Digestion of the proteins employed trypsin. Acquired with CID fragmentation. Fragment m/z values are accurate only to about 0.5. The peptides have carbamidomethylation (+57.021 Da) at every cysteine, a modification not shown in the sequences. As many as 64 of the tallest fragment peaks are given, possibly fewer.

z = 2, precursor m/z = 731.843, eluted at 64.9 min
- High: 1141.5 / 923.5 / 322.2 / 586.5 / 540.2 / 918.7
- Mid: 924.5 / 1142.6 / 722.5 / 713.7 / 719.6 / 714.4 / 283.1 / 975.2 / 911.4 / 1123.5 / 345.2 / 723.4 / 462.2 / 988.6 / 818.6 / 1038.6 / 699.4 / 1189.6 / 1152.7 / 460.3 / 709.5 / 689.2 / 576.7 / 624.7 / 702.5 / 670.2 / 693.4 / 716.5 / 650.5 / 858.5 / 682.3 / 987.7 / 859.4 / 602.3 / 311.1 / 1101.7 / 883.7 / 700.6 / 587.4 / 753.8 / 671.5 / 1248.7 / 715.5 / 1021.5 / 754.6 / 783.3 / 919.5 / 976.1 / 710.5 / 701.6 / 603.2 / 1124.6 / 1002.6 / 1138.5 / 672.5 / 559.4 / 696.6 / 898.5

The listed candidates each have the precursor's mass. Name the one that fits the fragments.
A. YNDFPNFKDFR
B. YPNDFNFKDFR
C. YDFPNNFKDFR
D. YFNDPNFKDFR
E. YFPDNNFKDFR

The answer is D. Matched b and y ions by option: 7 for A, 5 for B, 4 for C, 11 for D and 7 for E.

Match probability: 99%
Identified fragments:
322.2 → y2
923.5 → y7
462.2 → y7++
1038.6 → y8
1152.7 → y9
576.7 → y9++
650.5 → y10++
311.1 → b2
540.2 → b4
898.5 → b7
1141.5 → b9
1021.5 → y8-NH3
1123.5 → b9-H2O
283.1 → a2
924.5 → y7 13C
1142.6 → b9 13C